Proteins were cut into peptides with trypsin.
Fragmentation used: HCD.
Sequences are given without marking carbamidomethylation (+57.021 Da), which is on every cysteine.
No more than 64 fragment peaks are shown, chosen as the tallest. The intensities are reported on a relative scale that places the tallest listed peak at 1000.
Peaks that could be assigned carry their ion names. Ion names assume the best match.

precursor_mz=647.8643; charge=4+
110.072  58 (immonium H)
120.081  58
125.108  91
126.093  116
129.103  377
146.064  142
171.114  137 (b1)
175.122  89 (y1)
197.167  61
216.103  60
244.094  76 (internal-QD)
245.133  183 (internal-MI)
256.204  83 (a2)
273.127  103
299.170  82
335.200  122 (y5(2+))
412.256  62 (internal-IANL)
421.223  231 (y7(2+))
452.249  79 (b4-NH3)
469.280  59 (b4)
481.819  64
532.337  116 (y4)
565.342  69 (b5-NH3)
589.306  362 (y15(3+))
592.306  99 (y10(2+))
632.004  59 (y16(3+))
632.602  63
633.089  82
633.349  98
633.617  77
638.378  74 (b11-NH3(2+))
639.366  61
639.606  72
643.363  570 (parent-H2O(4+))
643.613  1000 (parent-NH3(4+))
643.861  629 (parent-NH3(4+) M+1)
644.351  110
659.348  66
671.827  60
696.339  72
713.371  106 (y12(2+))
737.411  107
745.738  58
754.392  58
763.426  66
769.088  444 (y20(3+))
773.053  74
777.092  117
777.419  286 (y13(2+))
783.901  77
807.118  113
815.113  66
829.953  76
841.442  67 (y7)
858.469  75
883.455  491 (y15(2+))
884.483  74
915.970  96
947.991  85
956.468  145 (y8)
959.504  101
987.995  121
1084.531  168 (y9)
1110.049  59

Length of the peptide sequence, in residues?
A total of 22 residues.

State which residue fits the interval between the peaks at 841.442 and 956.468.
The two peaks differ by 115.026; this matches aspartate (D), residue mass 115.027.

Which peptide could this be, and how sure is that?
* [Acetyl]-KIANLLKPDKEIVQDGDHMIIR | 99%

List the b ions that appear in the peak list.
b1 and b4.

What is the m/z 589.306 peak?
The ion observed at m/z 589.306 is y15(3+). It represents the last 15 residues (PDKEIVQDGDHMIIR), charge 3+.

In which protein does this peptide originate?
Retinol-binding protein 1 (RBP1, P09455), residues 32 to 53.